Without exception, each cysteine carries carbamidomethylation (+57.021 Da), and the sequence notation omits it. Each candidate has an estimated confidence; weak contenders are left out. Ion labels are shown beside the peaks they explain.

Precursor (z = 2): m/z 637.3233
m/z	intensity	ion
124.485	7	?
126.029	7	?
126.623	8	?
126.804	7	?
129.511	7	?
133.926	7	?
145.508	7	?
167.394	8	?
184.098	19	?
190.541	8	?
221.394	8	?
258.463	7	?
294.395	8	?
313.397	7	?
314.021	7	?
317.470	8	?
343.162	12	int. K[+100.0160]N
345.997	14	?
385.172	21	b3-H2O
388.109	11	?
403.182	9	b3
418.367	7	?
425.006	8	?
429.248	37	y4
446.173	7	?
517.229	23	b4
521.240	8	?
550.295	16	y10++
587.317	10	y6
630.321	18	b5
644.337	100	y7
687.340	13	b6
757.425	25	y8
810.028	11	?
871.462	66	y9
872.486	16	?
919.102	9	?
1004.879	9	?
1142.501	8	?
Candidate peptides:
1. SSK[+100.0160]NIGSAPNAK	0.90
Modified residues: succinylation on K3; Formula: C52H88N16O21; Theoretical neutral mass: 1272.6310 Da; Intensity explained: 59%; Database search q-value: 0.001; Species: Saccharomyces cerevisiae; Specificity: one end was not made by the enzyme

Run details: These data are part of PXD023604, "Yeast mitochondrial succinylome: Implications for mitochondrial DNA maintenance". Species sampled: Saccharomyces cerevisiae. The study maps lysine succinylation of proteins in purified mitochondria of Saccharomyces cerevisiae. Mitoplasts from wild type and an LSC1 deletion strain (succinyl-CoA ligase subunit) were analysed in biological triplicates, with anti-succinyllysine enrichment and a protein background aliquot. Conditions of this sample: material: mitochondria (mitoplasts); genotype: wild type; extract: anti-succinyllysine enrichment. Proteins were cut into peptides with trypsin. Spectra were acquired by HCD fragmentation; the instrument was LTQ Orbitrap Elite.